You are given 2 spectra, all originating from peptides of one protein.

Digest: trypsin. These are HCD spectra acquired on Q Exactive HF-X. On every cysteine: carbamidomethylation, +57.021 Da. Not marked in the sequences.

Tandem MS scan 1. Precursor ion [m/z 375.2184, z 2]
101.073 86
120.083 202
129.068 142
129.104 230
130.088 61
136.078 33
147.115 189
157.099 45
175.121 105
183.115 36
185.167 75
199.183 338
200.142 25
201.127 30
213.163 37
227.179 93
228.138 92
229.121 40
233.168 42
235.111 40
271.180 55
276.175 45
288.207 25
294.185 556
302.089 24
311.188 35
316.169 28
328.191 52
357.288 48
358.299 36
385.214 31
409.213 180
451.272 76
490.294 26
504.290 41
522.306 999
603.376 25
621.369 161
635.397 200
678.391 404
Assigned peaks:
101.073 a(2)
120.083 immonium F
129.068 b(2)
129.104 y(1)-H2O
130.088 y(1)-NH3
147.115 y(1)
157.099 int. GV
185.167 int. VL-CO
200.142 a(3)
201.127 int. LD-CO
213.163 int. VL
228.138 b(3)
229.121 int. LD
276.175 y(2)-H2O
294.185 y(2)
311.188 y(5)++
328.191 int. VLD
385.214 int. GVLD
409.213 y(3)
504.290 y(4)-H2O
621.369 y(5)
678.391 y(6)
Peptide: AGVLDFK (prob. 99%)

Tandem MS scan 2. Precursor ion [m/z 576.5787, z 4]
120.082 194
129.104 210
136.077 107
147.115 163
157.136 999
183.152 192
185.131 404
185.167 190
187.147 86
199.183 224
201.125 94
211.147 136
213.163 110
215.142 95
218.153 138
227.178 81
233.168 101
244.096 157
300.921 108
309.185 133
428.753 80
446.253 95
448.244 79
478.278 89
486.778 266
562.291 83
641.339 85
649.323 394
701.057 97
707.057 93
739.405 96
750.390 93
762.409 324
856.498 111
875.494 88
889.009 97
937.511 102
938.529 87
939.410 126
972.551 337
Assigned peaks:
129.104 y(1)-H2O
147.115 y(1)
157.136 a(2)
183.152 int. LP-CO
185.131 b(2)
199.183 int. II-CO
201.125 y(2)-NH3
211.147 int. LP
218.153 y(2)
227.178 int. II
244.096 int. EN
448.244 y(4)
486.778 y(9)++
562.291 y(5)
649.323 y(6)
707.057 y(19)+++
762.409 y(7)
875.494 y(8)
889.009 y(16)++
972.551 y(9)
Peptide: ALENVSIHEPKLPIISNTEAK (prob. 99%)

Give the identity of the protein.
Malonyl CoA-acyl carrier protein transacylase (fabD, A0AAW9K019, Carnobacterium maltaromaticum).

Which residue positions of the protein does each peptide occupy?
AGVLDFK (99-105), ALENVSIHEPKLPIISNTEAK (212-232).

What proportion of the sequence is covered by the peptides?
28/311 residues (9%).